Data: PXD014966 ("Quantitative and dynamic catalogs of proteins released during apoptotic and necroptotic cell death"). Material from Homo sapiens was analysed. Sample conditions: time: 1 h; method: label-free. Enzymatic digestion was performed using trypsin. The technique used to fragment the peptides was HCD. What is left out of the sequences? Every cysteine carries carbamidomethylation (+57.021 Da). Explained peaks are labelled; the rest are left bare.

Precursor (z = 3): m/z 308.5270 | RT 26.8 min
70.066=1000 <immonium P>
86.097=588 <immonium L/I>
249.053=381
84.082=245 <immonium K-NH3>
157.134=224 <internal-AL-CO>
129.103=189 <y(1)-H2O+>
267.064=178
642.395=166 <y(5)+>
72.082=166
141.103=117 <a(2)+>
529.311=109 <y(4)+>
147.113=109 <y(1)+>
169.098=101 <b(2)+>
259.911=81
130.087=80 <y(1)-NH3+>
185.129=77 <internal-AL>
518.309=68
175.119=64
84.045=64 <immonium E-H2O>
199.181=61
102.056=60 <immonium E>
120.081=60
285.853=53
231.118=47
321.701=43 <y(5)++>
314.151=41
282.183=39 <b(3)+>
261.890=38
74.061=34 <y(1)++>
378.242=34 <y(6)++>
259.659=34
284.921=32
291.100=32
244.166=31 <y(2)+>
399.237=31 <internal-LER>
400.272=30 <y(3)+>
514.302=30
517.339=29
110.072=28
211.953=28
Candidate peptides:
#1 PALLERPK 99%
Elemental formula: C42H74N12O11 | Mass error: -0.9 ppm | Matched intensity: 70% | Source protein: G protein pathway suppressor 2 (GPS2, Q13227) | Residues whose order the peaks leave open: P1-A2